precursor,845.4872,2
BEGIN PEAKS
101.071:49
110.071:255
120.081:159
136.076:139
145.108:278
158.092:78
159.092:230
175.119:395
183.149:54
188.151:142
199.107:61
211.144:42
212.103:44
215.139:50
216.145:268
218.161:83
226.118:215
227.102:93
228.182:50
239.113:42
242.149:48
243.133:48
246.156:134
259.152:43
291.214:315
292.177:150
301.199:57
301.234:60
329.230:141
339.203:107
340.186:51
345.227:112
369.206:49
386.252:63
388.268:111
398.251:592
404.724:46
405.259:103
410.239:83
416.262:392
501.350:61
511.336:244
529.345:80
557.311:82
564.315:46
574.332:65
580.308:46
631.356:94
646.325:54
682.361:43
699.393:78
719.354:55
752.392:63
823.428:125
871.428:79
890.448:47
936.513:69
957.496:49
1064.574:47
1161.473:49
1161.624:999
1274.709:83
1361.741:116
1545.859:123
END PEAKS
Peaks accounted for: y1 (175.12); y4 (580.31); y6 (752.39); y7 (823.43); y8 (936.51); y9 (1064.57); y10 (1161.62); y11 (1274.71); y12 (1361.74); b1 (216.15); b2 (329.23); b3 (416.26); b4 (529.35); y1-NH3 (158.09); b3-H2O (398.25); b4-H2O (511.34); a1 (188.15); a2 (301.23); a3 (388.27); a4 (501.35); internal-LP-CO (183.15); internal-LP (211.14); internal-LE-CO (215.14); internal-PQ (226.12); internal-QL (242.15); internal-LE (243.13); internal-LPQ (339.20); internal-PQLA (410.24); immonium Q (101.07); immonium Y (136.08); whole tag (145.11)
Possible peptides: {"(itraq4)-ALSLPQLAATYLER": "99%"}
Modified residues: an iTRAQ 4-plex tag on the N-terminus | Backbone bonds with an ion: 10 of 13 | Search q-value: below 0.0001 | From protein: RIKEN cDNA 1700013G24 gene (1700013G24Rik, Q9DAC6) | Location: 155-168 | Taxon: Mus musculus | Order not fixed by the main ion series: A9-T10, Y11-E13

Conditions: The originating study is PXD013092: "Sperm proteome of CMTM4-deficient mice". In terms of species, the sample is from Mus musculus. The peptides come from proteins digested with trypsin. Instrument = Q Exactive.